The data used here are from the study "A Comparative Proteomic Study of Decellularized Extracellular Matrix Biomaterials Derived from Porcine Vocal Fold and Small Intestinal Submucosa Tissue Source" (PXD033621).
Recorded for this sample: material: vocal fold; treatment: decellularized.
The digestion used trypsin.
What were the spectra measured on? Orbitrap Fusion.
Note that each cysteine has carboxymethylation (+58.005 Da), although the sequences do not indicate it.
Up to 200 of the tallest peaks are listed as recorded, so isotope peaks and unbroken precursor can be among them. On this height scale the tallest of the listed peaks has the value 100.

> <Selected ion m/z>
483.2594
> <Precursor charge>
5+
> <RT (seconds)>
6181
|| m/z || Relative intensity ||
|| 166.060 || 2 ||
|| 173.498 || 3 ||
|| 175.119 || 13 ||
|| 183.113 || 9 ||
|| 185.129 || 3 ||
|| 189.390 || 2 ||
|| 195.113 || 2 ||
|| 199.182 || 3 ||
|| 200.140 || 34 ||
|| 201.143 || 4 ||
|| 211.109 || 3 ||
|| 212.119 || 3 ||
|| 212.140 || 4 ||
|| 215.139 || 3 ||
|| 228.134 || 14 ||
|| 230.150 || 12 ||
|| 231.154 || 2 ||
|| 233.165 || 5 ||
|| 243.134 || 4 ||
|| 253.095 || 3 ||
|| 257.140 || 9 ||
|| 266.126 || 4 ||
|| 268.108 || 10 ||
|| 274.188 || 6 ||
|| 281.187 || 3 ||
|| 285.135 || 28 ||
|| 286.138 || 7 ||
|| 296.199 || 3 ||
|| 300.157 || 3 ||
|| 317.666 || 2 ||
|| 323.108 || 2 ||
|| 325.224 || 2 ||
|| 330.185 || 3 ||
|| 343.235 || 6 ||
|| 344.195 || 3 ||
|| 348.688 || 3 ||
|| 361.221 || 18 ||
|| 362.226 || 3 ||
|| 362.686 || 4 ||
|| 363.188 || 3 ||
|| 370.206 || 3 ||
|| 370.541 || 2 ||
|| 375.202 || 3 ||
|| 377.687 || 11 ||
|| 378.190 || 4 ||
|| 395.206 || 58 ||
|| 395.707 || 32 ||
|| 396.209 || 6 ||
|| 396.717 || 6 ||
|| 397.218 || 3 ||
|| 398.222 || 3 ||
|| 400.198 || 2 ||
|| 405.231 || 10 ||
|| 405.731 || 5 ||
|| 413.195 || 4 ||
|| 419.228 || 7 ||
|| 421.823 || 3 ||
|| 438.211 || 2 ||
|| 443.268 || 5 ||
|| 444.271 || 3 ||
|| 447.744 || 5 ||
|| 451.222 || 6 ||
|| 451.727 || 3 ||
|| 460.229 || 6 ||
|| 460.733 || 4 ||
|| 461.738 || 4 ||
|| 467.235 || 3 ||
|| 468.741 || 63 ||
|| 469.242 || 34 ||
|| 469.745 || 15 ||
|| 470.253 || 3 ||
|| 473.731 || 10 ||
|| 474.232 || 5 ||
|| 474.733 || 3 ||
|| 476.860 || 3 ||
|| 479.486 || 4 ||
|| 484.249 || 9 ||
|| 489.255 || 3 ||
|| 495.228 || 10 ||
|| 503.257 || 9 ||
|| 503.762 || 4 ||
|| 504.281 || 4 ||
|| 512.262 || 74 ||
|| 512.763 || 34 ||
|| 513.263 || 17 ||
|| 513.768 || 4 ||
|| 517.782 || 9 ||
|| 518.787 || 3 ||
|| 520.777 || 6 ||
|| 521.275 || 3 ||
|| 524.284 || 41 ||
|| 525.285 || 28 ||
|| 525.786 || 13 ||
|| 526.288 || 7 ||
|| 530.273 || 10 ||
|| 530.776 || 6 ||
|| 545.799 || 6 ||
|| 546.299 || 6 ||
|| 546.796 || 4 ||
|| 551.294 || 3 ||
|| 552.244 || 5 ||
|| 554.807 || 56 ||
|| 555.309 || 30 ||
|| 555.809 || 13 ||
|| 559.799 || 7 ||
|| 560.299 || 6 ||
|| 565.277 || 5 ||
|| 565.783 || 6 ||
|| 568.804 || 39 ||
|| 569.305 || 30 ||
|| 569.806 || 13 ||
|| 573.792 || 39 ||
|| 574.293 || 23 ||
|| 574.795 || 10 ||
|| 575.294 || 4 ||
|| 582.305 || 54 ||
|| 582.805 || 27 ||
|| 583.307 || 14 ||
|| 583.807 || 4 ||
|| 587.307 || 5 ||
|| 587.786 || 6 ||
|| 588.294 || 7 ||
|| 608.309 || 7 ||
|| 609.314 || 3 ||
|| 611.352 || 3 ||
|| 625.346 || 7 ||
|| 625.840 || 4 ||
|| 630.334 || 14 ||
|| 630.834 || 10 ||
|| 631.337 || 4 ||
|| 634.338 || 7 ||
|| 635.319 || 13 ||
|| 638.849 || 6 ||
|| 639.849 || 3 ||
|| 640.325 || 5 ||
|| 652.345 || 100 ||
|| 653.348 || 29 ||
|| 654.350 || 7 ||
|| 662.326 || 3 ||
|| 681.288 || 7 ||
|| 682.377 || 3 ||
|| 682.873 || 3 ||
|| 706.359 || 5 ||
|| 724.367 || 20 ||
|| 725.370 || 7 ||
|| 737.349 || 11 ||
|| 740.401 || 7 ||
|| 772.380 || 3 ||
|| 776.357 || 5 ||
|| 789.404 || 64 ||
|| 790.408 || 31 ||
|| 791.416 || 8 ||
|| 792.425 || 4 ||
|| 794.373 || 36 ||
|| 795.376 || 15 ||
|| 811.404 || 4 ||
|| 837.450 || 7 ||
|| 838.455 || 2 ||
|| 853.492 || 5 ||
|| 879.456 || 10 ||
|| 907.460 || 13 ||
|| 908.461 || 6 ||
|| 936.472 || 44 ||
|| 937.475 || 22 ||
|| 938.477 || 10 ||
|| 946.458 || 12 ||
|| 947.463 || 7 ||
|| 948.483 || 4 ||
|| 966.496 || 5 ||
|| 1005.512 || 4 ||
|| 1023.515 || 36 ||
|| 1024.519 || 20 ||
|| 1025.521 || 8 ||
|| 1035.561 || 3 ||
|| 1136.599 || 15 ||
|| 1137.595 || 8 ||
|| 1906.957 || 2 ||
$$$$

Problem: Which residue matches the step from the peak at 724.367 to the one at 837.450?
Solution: The spacing comes out at 113.083. That corresponds to leucine or isoleucine (L/I), residue mass 113.084.

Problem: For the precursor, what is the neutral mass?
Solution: 2411.261 Da, from (m/z − 1.00728) × 5.

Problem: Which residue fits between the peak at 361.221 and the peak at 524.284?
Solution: That is a gap of 163.063, so it matches tyrosine (Y) (residue mass 163.063).

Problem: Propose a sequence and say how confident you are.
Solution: TKLEDHLEGIINIFHQYSVR (near certain)

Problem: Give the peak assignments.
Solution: {"175.119": "y1+", "200.140": "internal-IN-CO", "201.143": "internal-IN-CO isotope", "212.140": "b2-H2O+", "215.139": "internal-LE-CO", "228.134": "internal-IN", "230.150": "b2+", "231.154": "b2+ isotope", "243.134": "internal-LE", "253.095": "internal-DH", "257.140": "internal-FH-CO", "266.126": "internal-HQ", "274.188": "y2+", "285.135": "internal-FH", "286.138": "internal-FH isotope", "300.157": "internal-LEG", "325.224": "b3-H2O+", "343.235": "b3+", "344.195": "y3-NH3+", "361.221": "y3+", "362.226": "y3+ isotope", "362.686": "b6++", "363.188": "b6++ isotope", "375.202": "internal-NIF", "395.206": "y6++", "395.707": "y6++ isotope", "396.209": "y6++ 2nd isotope", "398.222": "internal-IFH", "413.195": "internal-FHQ", "419.228": "b7++", "460.229": "y7-NH3++", "460.733": "y7-NH3++ isotope", "468.741": "y7++", "469.242": "y7++ isotope", "469.745": "y7++ 2nd isotope", "503.257": "b9-H2O++", "503.762": "b9-H2O++ isotope", "512.262": "b9++", "512.763": "b9++ isotope", "513.263": "b9++ 2nd isotope", "513.768": "b9++ 3rd isotope", "524.284": "y4+", "525.285": "y4+ isotope", "526.288": "y4+ 2nd isotope", "559.799": "b10-H2O++", "560.299": "b10-H2O++ isotope", "568.804": "b10++", "569.305": "b10++ isotope", "569.806": "b10++ 2nd isotope", "573.792": "y9-NH3++", "574.293": "y9-NH3++ isotope", "574.795": "y9-NH3++ 2nd isotope", "575.294": "y9-NH3++ 3rd isotope", "582.305": "y9++", "582.805": "y9++ isotope", "583.307": "y9++ 2nd isotope", "583.807": "y9++ 3rd isotope", "587.307": "b5+", "625.346": "b11++", "630.334": "b16+++", "634.338": "y5-H2O+", "635.319": "y5-NH3+", "638.849": "y10++", "652.345": "y5+", "653.348": "y5+ isotope", "654.350": "y5+ 2nd isotope", "706.359": "b6-H2O+", "724.367": "b6+", "725.370": "b6+ isotope", "772.380": "y6-NH3+", "789.404": "y6+", "790.408": "y6+ isotope", "791.416": "y6+ 2nd isotope", "792.425": "y6+ 3rd isotope", "837.450": "b7+", "838.455": "b7+ isotope", "936.472": "y7+", "937.475": "y7+ isotope", "938.477": "y7+ 2nd isotope", "948.483": "b8-H2O+", "966.496": "b8+", "1005.512": "b9-H2O+", "1023.515": "b9+", "1024.519": "b9+ isotope", "1025.521": "b9+ 2nd isotope", "1136.599": "b10+", "1137.595": "b10+ isotope"}

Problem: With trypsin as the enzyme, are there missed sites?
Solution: Cleavage was missed after K2, for a total of 1.

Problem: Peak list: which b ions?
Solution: b2, b3, b5, b6, b7, b8, b9, b10, b11 and b16.

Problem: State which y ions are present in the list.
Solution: y1, y2, y3, y4, y5, y6, y7, y9 and y10.